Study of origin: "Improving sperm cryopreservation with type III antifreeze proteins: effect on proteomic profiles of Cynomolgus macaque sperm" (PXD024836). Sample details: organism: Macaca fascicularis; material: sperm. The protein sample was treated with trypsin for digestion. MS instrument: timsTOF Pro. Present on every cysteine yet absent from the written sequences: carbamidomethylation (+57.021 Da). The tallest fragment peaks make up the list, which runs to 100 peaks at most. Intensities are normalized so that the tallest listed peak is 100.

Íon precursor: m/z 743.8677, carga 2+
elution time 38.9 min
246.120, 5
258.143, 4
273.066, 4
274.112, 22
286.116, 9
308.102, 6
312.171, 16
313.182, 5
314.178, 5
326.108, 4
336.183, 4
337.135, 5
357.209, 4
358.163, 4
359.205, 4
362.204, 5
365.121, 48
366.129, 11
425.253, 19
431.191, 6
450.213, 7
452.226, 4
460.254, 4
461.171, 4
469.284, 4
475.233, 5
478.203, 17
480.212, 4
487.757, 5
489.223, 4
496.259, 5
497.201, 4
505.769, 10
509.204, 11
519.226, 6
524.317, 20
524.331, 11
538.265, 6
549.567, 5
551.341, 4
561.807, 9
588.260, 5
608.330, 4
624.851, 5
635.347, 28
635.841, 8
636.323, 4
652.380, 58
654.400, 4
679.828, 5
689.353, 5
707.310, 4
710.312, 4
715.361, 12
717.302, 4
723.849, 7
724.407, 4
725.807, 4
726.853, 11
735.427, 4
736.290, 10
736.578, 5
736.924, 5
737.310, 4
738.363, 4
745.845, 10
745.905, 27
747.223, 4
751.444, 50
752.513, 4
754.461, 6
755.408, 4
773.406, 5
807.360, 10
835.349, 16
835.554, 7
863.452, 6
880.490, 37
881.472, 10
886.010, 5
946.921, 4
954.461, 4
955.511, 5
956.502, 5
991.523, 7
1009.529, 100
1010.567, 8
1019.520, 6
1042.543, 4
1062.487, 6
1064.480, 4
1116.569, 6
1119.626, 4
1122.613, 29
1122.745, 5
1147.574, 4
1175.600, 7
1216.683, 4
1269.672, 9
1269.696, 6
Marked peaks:
312.171 → y_2
425.253 → y_3
524.331 → y_4
652.380 → y_5
751.444 → y_6
880.490 → y_7
1009.529 → y_8
1122.613 → y_9
561.807 → y_9(2+)
1269.696 → y_10
635.347 → y_10(2+)
715.361 → y_11(2+)
365.121 → b_3
478.203 → b_4
736.290 → b_6
835.349 → b_7
1062.487 → b_9
1175.600 → b_10
863.452 → y_7-NH3
991.523 → y_8-H2O
496.259 → y_8-H2O(2+)
337.135 → a_3
450.213 → a_4
807.360 → a_7
1147.574 → a_10
308.102 → int CF
Putative IDs:
- GCFIEEVQVLHR [confident]
Modifications: only the fixed ones
Formula: C65H103N19O19S
Precursor mass error: -12.8 ppm
Observed mass: 1485.721 Da
Order taken from the database: H11-R12